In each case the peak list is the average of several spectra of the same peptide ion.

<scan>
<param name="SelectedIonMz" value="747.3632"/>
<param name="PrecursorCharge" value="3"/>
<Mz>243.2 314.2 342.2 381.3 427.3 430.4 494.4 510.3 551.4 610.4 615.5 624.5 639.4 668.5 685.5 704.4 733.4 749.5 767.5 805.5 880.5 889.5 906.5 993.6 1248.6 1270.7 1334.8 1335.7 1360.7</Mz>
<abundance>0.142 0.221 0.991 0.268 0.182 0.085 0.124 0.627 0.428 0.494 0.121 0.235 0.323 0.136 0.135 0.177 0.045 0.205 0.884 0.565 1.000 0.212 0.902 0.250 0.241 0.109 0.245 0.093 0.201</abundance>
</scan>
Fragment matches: 880.5 = y8; 906.5 = b9; 767.5 = y7; 510.3 = b5; 805.5 = b8; 610.4 = y11-H2O^2+; 551.4 = y5; 381.3 = y3; 993.6 = y9; 1334.8 = y12; 624.5 = b12^2+; 889.5 = b9-NH3; 749.5 = y7-H2O; 1360.7 = b13; 494.4 = y4; 615.5 = b12-H2O^2+; 1335.7 = y12 isotope
Best candidate: AADHDVPVTPDEIIESGLM[+15.9949]SK, 0.90
Modified residues: oxidation on M19
Theoretical neutral mass: 2239.0678 Da
Intensity explained: 71%
Backbone bonds with an ion: 9 of 20

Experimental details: Origin (species): Zea mays. Fragmentation technique: HCD. Expect fragment mass errors of up to 0.5 m/z.